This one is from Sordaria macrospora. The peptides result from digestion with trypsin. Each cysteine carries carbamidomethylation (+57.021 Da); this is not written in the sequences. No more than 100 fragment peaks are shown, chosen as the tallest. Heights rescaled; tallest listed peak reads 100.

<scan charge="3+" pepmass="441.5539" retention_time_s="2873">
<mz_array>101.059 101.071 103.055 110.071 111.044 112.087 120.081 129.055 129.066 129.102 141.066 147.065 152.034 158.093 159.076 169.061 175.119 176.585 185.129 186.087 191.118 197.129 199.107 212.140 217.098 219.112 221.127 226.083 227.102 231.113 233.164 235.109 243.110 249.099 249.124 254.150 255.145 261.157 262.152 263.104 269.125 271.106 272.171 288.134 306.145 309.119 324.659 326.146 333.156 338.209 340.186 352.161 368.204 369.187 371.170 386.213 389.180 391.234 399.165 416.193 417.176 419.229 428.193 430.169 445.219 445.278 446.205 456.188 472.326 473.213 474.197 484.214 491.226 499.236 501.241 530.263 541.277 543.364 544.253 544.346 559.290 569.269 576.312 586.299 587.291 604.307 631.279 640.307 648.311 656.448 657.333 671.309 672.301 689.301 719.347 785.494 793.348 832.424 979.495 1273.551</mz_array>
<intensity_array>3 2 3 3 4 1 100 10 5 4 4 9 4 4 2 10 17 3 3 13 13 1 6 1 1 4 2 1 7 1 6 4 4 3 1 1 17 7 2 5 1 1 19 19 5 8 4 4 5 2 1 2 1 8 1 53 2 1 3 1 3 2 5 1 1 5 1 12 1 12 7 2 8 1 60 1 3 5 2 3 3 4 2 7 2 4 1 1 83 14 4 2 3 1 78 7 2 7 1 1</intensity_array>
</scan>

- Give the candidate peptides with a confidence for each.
  GQGTFIAFDNPR
How sure: 0.99

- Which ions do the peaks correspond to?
  101.071 [Q immonium], 112.087 [R-NH3 immonium], 120.081 [F immonium], 141.066 [int GT-H2O], 158.093 [a2], 159.076 [int GT], 169.061 [b2-NH3], 175.119 [y1], 185.129 [int IA], 186.087 [b2], 191.118 [int AF-CO], 219.112 [int AF], 221.127 [int TF-CO], 226.083 [b3-NH3], 231.113 [int TF-H2O], 233.164 [int FI-CO], 235.109 [int FD-CO], 243.110 [b3], 249.124 [int TF], 255.145 [y2-NH3], 261.157 [int FI], 263.104 [int FD], 272.171 [y2], 288.134 [int GTF-H2O], 306.145 [int GTF], 324.659 [y5²⁺], 326.146 [b4-H2O], 368.204 [y3-H2O], 369.187 [y3-NH3], 386.213 [y3], 419.229 [int GTFI], 473.213 [b5-H2O], 474.197 [b5-NH3], 484.214 [y4-NH3], 491.226 [b5], 501.241 [y4], 576.312 [a6], 586.299 [b6-H2O], 604.307 [b6], 631.279 [y5-NH3], 648.311 [y5], 657.333 [b7-H2O], 719.347 [y6], 832.424 [y7], 979.495 [y8]